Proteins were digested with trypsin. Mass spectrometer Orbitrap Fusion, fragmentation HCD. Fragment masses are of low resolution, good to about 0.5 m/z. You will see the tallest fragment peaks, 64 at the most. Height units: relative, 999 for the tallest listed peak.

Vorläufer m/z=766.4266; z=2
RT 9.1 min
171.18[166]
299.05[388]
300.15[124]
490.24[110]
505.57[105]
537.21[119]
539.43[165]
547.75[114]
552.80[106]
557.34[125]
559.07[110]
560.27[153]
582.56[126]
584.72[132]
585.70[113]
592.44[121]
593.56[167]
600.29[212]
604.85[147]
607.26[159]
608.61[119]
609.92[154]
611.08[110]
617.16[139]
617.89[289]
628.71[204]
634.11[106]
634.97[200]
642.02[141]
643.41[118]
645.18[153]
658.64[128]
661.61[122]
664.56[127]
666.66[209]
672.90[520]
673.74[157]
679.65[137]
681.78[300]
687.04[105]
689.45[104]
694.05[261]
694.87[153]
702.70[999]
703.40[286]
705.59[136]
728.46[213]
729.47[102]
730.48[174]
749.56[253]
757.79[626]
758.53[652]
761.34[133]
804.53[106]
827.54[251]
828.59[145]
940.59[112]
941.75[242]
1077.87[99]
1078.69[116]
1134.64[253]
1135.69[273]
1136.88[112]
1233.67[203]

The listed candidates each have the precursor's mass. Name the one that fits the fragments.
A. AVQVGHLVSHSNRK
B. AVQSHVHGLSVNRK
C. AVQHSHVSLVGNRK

AVQVGHLVSHSNRK, choice A.

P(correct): 99%
Assigned peaks: 728.46: y6, 827.54: y7, 940.59: y8, 539.43: y9++, 1134.64: y10, 1233.67: y11, 681.78: y12++, 171.18: b2, 299.05: b3, 592.44: b6, 705.59: b7, 804.53: b8, 757.79: precursor-H2O++, 729.47: y6 iso1, 828.59: y7 iso1